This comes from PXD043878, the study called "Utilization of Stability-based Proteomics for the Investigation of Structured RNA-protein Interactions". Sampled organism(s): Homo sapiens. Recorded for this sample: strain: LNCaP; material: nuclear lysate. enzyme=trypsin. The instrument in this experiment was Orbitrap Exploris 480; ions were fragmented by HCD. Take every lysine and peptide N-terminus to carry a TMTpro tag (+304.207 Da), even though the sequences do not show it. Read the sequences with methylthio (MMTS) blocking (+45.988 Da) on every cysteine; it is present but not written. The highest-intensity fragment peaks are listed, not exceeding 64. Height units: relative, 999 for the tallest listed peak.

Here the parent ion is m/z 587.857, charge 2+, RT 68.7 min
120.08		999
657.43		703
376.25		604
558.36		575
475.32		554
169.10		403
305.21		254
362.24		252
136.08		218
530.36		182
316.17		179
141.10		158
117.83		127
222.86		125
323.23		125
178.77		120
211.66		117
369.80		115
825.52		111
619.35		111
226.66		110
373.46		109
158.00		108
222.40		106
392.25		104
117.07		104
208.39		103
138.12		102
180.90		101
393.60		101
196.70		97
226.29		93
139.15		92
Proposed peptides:
  GPVVPAFAL [fairly high, 95%]
PTMs: only the fixed ones
Elemental formula: C51[13C]7H92N10[15N]2O13
Monoisotopic mass: 1173.7082 Da
Bonds covered: 4 of 8
Source protein: SPRY domain-containing protein 4 (SPRYD4, Q8WW59)
Protein positions: 182-190
Stretches of unproven order: P2-V3, P5-A6, F7-L9
Matched peaks:
120.08		999 <F immonium>
657.43		703 <b4>
376.25		604 <?>
558.36		575 <b3>
475.32		554 <?>
169.10		403 <?>
305.21		254 <whole tag>
362.24		252 <b1>
136.08		218 <?>
530.36		182 <a3>
316.17		179 <internal-PAF>
141.10		158 <?>
117.83		127 <?>
222.86		125 <?>
323.23		125 <?>
178.77		120 <?>
211.66		117 <?>
369.80		115 <?>
825.52		111 <b6>
619.35		111 <?>
226.66		110 <?>
373.46		109 <?>
158.00		108 <?>
222.40		106 <?>
392.25		104 <?>
117.07		104 <?>
208.39		103 <?>
138.12		102 <?>
180.90		101 <?>
393.60		101 <?>
196.70		97 <?>
226.29		93 <?>
139.15		92 <?>